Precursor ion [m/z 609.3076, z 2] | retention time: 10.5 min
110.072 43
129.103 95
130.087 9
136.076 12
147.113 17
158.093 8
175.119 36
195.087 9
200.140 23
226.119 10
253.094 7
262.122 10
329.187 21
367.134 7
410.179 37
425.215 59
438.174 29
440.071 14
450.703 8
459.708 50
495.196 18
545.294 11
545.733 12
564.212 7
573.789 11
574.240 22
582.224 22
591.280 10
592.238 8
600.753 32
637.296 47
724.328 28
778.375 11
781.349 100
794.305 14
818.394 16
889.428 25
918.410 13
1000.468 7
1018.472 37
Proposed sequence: AKEAAEQDVEK 99%
PTMs: none
Elemental formula: C50H84N14O21
Share of listed intensity explained: 27%
Cleavages seen: 5 of 10
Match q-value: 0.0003
Protein match: Large ribosomal subunit protein eL13 (RPL13, P26373)
Taxon: Homo sapiens
Measured neutral mass: 1216.601 Da
Order taken from the database: A5-E10
Peak annotations: {"y1": 147.113, "y7": 818.394, "y8": 889.428, "y9": 1018.472, "y10^2+": 573.789, "b2": 200.140, "b3": 329.187, "y1-H2O": 129.103, "y1-NH3": 130.087, "y9-H2O": 1000.468}

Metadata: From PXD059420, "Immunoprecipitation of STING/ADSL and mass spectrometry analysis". organism=Homo sapiens. Sample details: strain: BT-549; material: cells; genotype: Flag-STING expression; treatment: anti-Flag immunoprecipitation. Protein cleavage by trypsin. Instrument: LTQ Orbitrap Elite (fragmentation by HCD).